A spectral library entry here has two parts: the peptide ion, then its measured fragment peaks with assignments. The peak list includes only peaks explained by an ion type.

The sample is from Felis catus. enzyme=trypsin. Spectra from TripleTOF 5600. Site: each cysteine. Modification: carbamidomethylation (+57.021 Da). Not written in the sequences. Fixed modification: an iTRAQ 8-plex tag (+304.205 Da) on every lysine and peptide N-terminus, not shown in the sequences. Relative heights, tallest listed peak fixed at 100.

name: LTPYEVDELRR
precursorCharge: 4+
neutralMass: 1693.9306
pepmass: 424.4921
mz_values: [418.2944, 175.1178, 136.0756, 588.8071, 540.2824, 519.3416, 458.7444, 501.3387, 112.0869, 287.1789, 390.2978, 671.3400, 390.1664]
intensity_values: [100, 84, 50, 28, 23, 21, 14, 14, 13, 13, 12, 11, 11]
ann: ["b1", "y1", "Y immonium", "y9^2", "y8^2", "b2", "y7^2", "b2-H2O", "R-NH3 immonium", "y4^2", "a1", "y5-NH3", "internal PYE"]
Probability: 99%

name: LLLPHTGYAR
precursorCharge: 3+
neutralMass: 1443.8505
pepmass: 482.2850
mz_values: [418.2950, 136.0772, 110.0717, 175.1191, 531.3775, 567.2862, 801.3908, 466.2493, 158.0936, 503.3818, 390.3080]
intensity_values: [100, 63, 45, 43, 36, 24, 20, 17, 12, 8, 7]
ann: ["b1", "Y immonium", "H immonium", "y1", "b2", "y5", "y7", "y4", "y1-NH3", "a2", "a1"]
Probability: 99%

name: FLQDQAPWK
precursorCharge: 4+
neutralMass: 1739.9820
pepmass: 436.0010
mz_values: [452.2773, 451.3113, 159.0898, 424.2872, 565.3704, 637.3923, 101.0696, 537.3614, 734.4617, 357.1731]
intensity_values: [100, 79, 53, 18, 17, 16, 7, 7, 7, 7]
ann: ["b1", "y1", "W immonium", "a1", "b2", "y2", "Q immonium", "a2", "y3", "internal LQD"]
Probability: 99%

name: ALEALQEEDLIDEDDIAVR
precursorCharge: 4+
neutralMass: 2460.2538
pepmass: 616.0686
mz_values: [689.4119, 618.3746, 376.2458, 175.1178, 932.4238, 489.3333, 458.3017, 345.2214, 688.3546, 817.3988, 573.3383, 245.0755, 217.0807, 201.1217, 305.2094, 356.1068, 242.1472, 102.0540, 158.0915, 227.0659, 799.3881, 274.1854, 1303.6643, 930.5511, 229.1163, 258.1060, 374.1204, 1045.5254, 802.5049]
intensity_values: [100, 83, 79, 58, 52, 43, 42, 40, 36, 28, 27, 26, 23, 18, 14, 13, 12, 12, 11, 11, 10, 10, 10, 10, 9, 9, 9, 9, 8]
ann: ["b4", "b3", "b1", "y1", "y8", "b2", "y4", "y3", "y6", "y7", "y5", "internal ED", "internal ED-CO", "internal DL-CO", "tag ion", "internal EED-H2O", "internal LQ", "E immonium", "y1-NH3", "internal ED-H2O", "y7-H2O", "y2", "b9", "b6", "internal DL", "internal QE", "internal EED", "y9", "b5"]
Probability: 99%

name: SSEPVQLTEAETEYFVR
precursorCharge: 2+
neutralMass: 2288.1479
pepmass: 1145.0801
mz_values: [2289.1582, 608.3175, 392.2376, 1014.4833, 580.3172, 590.3110, 1244.5804, 479.2720, 175.1183, 584.3268, 932.5081, 814.4050, 1357.6902, 1045.5873, 1136.5599, 325.1874, 461.2613, 804.4421, 1485.6927, 1475.7791, 776.4407]
intensity_values: [100, 18, 7, 4, 4, 3, 3, 3, 3, 3, 3, 3, 3, 2, 2, 2, 2, 2, 2, 1, 1]
ann: ["precursor", "b3", "b1", "y8", "a3", "b3-H2O", "y10", "b2", "y1", "y4", "b6", "y6", "y11", "b7", "precursor-NH3^2", "internal PVQ", "b2-H2O", "b5", "y12", "b11", "a5"]
Probability: 99%